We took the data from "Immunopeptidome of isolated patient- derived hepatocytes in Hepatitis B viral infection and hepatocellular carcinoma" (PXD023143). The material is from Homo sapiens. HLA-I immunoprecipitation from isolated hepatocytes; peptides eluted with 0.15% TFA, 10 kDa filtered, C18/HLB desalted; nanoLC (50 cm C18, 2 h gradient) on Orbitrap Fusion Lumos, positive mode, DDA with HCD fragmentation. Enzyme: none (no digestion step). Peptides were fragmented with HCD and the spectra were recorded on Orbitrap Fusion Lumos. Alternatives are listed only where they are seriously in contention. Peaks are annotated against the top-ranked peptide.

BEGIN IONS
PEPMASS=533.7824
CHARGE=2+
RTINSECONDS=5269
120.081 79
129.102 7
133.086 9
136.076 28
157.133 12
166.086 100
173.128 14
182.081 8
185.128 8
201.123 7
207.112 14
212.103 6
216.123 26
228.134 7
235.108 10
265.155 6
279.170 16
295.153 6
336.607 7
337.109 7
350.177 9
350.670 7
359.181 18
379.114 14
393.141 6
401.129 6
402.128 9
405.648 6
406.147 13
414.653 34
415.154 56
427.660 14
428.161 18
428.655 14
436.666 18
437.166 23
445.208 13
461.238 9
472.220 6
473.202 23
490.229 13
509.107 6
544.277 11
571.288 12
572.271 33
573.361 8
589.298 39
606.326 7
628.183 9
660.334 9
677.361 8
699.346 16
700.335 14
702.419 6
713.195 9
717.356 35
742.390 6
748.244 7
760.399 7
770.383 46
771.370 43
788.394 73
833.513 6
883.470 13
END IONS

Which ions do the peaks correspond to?
120.08 imm(F), 136.08 imm(Y), 157.13 AL-CO internal, 166.09 y1, 185.13 AL internal, 228.13 VQ internal, 279.17 y2, 461.24 y4-NH3, 472.22 b4-H2O, 473.20 b4-NH3, 490.23 b4, 571.29 b5-H2O, 572.27 b5-NH3, 589.30 b5, 660.33 PTYVQA internal, 699.35 b6-H2O, 700.34 b6-NH3, 717.36 b6, 760.40 a7, 770.38 b7-H2O, 771.37 b7-NH3, 788.39 b7, 883.47 b8-H2O

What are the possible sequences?
QPTYVQALF
Confidence: 0.99

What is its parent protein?
Growth factor receptor-bound protein 2 (GRB2, P62993), residues 157 to 165.